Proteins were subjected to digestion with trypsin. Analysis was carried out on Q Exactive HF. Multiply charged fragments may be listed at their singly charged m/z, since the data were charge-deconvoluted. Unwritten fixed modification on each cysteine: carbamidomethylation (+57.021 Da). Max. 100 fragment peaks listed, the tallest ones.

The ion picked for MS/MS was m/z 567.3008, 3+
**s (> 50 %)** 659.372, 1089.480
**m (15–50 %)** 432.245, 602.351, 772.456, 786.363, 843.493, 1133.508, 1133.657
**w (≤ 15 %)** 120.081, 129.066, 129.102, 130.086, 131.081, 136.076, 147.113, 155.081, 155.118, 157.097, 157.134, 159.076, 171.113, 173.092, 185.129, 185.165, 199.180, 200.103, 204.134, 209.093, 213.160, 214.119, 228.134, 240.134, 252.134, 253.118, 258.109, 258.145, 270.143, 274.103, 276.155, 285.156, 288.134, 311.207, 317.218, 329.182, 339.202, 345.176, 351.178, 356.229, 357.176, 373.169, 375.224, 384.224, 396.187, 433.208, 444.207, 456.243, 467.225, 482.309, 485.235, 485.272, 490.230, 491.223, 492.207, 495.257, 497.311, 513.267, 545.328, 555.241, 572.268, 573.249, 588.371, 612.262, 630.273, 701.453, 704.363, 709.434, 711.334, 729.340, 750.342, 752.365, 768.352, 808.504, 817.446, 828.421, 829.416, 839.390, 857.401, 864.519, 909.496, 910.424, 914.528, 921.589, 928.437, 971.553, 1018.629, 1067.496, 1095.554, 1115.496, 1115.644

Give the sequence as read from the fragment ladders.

A neutral mass of 1698.881 Da follows from the precursor at m/z 567.3008 with charge 3+.

y ions read from the C-terminal end; the starting point is water plus a proton (19.018):
y1 147.113: +128.095 = K
y2 276.155: +129.042 = E
y3 375.224: +99.069 = V
y4 432.245: +57.021 = G
y5 545.328: +113.083 = L/I
y6 602.351: +57.023 = G
y7 659.372: +57.021 = G
y8 772.456: +113.084 = L/I
y9 843.493: +71.037 = A
y10 914.528: +71.035 = A
y11 971.553: +57.025 = G
Beyond the last y ion, up to the whole peptide (MH+): 728.33 = an open gap

Starting from a proton (1.007), the b series reads from the N-terminus:
b2 159.076: +158.069 = a gap, perhaps A + S, or G + T
b3 274.103: +115.027 = D
b4 373.169: +99.066 = V
b5 444.207: +71.038 = A
b6 573.249: +129.042 = E
b7 630.273: +57.024 = G
b8 729.340: +99.067 = V
b9 786.363: +57.023 = G
b10 857.401: +71.038 = A
b11 928.437: +71.036 = A

Reading, N- to C-terminus: [158.069 Da]DVAEGVGAALGGLGVEK (unresolved stretches are given as masses). Each L may be isoleucine.

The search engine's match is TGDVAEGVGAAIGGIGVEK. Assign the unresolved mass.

158.069: TG, 158.069 by calculation
The whole peptide comes to 1698.879 Da, against 1698.881 measured.

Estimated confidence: 99%
Matched peaks: 147.113: y(1), 276.155: y(2), 375.224: y(3), 432.245: y(4), 545.328: y(5), 602.351: y(6), 659.372: y(7), 772.456: y(8), 843.493: y(9), 914.528: y(10), 971.553: y(11), 159.076: b(2), 274.103: b(3), 373.169: b(4), 444.207: b(5), 573.249: b(6), 630.273: b(7), 729.340: b(8), 786.363: b(9), 857.401: b(10), 928.437: b(11), 129.102: y(1)-H2O, 130.086: y(1)-NH3, 258.145: y(2)-H2O, 555.241: b(6)-H2O, 612.262: b(7)-H2O, 711.334: b(8)-H2O, 768.352: b(9)-H2O, 839.390: b(10)-H2O, 910.424: b(11)-H2O, 131.081: a(2), 345.176: a(4), 129.066: internal-GA, 157.097: internal-GV, 157.134: internal-AI-CO, 171.113: internal-VA, 185.129: internal-AI, 200.103: internal-GAA, 214.119: internal-GVG, 228.134: internal-VGA, 258.109: internal-AEG, 285.156: internal-GVGA, 357.176: internal-VAEG